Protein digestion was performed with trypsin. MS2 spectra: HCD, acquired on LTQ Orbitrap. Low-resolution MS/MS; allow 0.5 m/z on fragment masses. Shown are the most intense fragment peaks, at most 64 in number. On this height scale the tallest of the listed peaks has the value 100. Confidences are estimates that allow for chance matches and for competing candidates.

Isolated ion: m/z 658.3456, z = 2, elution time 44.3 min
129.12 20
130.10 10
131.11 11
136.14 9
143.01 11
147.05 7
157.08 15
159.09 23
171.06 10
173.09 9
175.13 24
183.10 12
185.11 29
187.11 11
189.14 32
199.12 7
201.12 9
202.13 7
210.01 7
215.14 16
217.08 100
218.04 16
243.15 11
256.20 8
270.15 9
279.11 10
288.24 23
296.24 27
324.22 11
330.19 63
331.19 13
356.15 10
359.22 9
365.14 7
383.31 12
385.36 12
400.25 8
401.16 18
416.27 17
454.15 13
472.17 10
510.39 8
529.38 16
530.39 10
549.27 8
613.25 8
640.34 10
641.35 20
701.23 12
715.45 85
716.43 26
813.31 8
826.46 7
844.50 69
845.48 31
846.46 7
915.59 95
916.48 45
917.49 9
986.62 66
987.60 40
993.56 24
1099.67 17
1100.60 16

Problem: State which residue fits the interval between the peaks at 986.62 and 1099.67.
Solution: A difference of 113.05 is observed; it matches leucine or isoleucine (L/I), residue mass 113.08.

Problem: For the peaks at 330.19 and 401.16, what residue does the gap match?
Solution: A residue mass of 71.04, that of alanine (A), matches the observed gap of 70.97.

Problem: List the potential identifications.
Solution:
1) SELAAEGELQLR (0.99)

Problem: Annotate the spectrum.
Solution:
- 217.08: b2
- 915.59: y8
- 715.45: y6
- 844.50: y7
- 986.62: y9
- 330.19: b3
- 916.48: y8 13C
- 987.60: y9 13C
- 189.14: a2
- 845.48: y7 13C
- 716.43: y6 13C
- 175.13: y1
- 288.24: y2
- 641.35: y5-NH3
- 401.16: b4
- 1099.67: y10
- 416.27: y3
- 529.38: y4
- 157.08: y1-H2O
- 383.31: b4-H2O
- 472.17: b5
- 640.34: b7-H2O
- 270.15: y2-H2O
- 199.12: b2-H2O
- 826.46: y7-H2O

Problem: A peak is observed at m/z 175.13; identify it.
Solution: m/z 175.13 represents y1, namely the last residue (R), charge 1+.

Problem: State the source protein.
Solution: Zinc finger and BTB domain-containing protein 24 (Zbtb24, Q80X44), residues 176 to 187.

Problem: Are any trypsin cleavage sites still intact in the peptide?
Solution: No site was missed.

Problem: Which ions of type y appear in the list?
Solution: y1, y2, y3, y4, y6, y7, y8, y9 and y10.